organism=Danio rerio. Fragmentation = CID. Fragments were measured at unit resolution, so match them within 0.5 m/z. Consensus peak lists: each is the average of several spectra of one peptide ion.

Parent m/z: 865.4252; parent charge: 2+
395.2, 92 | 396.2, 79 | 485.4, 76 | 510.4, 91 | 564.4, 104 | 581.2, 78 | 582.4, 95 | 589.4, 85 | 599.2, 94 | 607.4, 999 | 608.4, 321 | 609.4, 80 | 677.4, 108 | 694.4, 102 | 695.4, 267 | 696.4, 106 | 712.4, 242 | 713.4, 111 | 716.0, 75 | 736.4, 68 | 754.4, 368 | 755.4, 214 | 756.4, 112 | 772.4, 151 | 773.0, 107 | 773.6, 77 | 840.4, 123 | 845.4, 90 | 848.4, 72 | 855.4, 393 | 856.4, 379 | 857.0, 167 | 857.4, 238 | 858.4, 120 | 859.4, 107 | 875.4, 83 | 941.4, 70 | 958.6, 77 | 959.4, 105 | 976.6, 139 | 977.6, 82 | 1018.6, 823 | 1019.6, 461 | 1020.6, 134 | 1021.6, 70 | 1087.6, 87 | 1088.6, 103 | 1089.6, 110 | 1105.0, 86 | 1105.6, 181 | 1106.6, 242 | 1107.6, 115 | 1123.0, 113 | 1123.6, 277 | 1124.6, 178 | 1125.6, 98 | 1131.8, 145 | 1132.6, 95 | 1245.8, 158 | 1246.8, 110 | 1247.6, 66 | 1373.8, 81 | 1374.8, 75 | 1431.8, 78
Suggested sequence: ADLGGANIYTFPDFTK (0.99)
Modified residues: none
Formula: C80H116N18O25
Bonds covered: 11 of 15
Residues the ladder does not order: A1-D2, G5-A6, F14-K16
Peak annotations: {"y3": 395.2, "b6": 485.4, "y4": 510.4, "b7-NH3": 582.4, "y5-H2O": 589.4, "y5": 607.4, "y5+i": 608.4, "b8-H2O": 694.4, "b8-NH3": 695.4, "b8-NH3+i": 696.4, "b8": 712.4, "b8+i": 713.4, "y13(2+)": 716.0, "y6-H2O": 736.4, "y6": 754.4, "y6+i": 755.4, "y14(2+)": 772.4, "y7": 855.4, "b9": 875.4, "b10-H2O": 958.6, "b10": 976.6, "b10+i": 977.6, "y8": 1018.6, "y8+i": 1019.6, "b11-H2O": 1105.6, "b11-NH3": 1106.6, "b11-NH3+i": 1107.6, "b11": 1123.6, "b11+i": 1124.6, "y9": 1131.8, "y10": 1245.8, "y10+i": 1246.8, "y12": 1373.8, "y12+i": 1374.8}